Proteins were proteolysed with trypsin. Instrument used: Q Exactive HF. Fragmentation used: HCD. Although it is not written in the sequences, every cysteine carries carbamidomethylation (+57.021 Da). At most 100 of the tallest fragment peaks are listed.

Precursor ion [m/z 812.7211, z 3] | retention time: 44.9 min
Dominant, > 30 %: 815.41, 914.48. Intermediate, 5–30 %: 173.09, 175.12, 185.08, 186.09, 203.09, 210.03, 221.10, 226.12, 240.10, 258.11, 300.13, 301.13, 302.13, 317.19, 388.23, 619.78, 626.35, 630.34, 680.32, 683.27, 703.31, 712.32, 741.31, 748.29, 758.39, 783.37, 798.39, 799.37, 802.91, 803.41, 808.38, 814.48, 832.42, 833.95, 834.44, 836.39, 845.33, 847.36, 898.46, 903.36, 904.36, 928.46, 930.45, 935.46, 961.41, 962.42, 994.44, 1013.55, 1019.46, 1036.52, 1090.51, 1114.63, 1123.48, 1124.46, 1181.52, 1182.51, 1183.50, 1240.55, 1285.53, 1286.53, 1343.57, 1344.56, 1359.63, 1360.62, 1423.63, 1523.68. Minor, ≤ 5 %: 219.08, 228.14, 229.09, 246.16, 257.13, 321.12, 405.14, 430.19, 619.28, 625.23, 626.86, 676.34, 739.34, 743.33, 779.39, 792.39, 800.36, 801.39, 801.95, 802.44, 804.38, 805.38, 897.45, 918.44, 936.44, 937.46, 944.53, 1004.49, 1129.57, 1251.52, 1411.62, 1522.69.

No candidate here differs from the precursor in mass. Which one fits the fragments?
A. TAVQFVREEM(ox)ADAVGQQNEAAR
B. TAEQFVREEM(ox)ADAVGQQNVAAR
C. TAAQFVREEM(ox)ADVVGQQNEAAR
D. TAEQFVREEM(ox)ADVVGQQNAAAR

Option D.

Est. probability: 0.99
Explained peaks:
ion	m/z
b2	173.09
y1	175.12
y2	246.16
int. NAA	257.13
b3	302.13
y3	317.19
y4	388.23
b4	430.19
b10(2+)	619.28
y6	630.34
b6	676.34
b12-H2O(2+)	703.31
b12(2+)	712.32
y7	758.39
y8-NH3	798.39
y8	815.41
b7	832.42
y9-NH3	897.45
y17-CH4SO(2+)	898.46
y9	914.48
y17(2+)	930.45
y10	1013.55
b9	1090.51
b12-CH4SO	1359.63
b12-CH4SO iso1	1360.62
b12	1423.63
b13	1522.69